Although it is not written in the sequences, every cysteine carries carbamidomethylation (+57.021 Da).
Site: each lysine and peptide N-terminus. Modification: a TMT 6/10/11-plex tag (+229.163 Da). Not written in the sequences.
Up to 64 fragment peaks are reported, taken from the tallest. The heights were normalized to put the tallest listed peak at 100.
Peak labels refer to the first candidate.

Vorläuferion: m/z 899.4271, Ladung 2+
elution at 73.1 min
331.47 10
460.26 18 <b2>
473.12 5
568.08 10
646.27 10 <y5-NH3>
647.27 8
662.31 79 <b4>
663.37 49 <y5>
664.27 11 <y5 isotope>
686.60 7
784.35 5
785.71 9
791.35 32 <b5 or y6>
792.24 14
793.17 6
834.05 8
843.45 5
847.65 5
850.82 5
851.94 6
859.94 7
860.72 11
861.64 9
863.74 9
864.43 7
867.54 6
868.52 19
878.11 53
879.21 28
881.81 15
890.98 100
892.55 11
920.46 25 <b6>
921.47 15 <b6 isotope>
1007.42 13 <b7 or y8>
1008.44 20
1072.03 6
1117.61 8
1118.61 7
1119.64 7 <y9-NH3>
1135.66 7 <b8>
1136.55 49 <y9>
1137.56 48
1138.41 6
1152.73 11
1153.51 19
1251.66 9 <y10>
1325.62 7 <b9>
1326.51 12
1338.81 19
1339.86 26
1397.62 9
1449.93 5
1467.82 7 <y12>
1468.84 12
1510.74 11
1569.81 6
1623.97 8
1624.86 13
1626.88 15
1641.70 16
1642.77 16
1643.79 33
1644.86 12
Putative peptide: TESDEESQW[+3.9949]ALNR (very likely, 90%)
Formula: C71[13C]4H117N20[15N]O30 | Error: +0.9 ppm | Intensity explained: 32% | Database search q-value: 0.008 | Precursor neutral mass: 1796.840 Da | Stretches of unproven order: S7-Q8, A10-R13

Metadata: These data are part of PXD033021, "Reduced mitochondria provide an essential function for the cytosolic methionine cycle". Origin (species): Paratrimastix pyriformis. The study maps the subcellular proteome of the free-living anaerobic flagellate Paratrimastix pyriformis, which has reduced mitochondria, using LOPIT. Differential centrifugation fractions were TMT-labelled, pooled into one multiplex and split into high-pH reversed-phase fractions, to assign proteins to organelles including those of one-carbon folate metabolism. Digestion of the proteins employed trypsin. Acquisition: CID on Orbitrap Fusion. Fragment m/z values are accurate only to about 0.5.